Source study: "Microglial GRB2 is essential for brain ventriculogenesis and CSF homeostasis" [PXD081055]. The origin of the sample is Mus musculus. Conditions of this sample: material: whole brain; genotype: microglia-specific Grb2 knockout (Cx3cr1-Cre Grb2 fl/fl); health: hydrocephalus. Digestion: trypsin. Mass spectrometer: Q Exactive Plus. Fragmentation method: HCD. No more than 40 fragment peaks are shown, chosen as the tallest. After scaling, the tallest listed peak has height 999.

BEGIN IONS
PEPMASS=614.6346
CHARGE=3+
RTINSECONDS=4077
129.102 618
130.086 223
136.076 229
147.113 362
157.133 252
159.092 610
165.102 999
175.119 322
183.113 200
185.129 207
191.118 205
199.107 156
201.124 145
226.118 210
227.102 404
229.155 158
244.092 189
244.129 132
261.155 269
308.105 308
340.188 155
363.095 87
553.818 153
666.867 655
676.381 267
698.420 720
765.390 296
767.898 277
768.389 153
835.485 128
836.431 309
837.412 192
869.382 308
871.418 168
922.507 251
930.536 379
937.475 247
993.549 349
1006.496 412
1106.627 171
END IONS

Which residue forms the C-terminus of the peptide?
Lysine (K).

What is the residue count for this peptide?
It has 16 residues.

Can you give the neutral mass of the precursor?
1840.882 Da. Working: subtract the proton mass 1.00728 from the m/z, then multiply by 3.

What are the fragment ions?
698.42 y6, 666.87 y12^2+, 129.10 y1-18, 147.11 y1, 993.55 y9, 308.11 b2, 767.90 y14^2+, 261.16 y2, 922.51 y8, 130.09 y1-17, 1106.63 y10, 340.19 int. PEL, 553.82 y10^2+, 244.13 y2-17, 835.49 y7, 363.10 int. C(cam)SD

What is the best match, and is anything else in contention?
FC(cam)SDPELASHPQVLNK
Match probability: 0.99
Alternatives: none

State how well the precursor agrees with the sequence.
Calculated m/z: 614.6332; error: +2.3 ppm.

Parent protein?
Neurochondrin (Ncdn, Q9Z0E0), residues 114 to 129.

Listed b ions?
b2.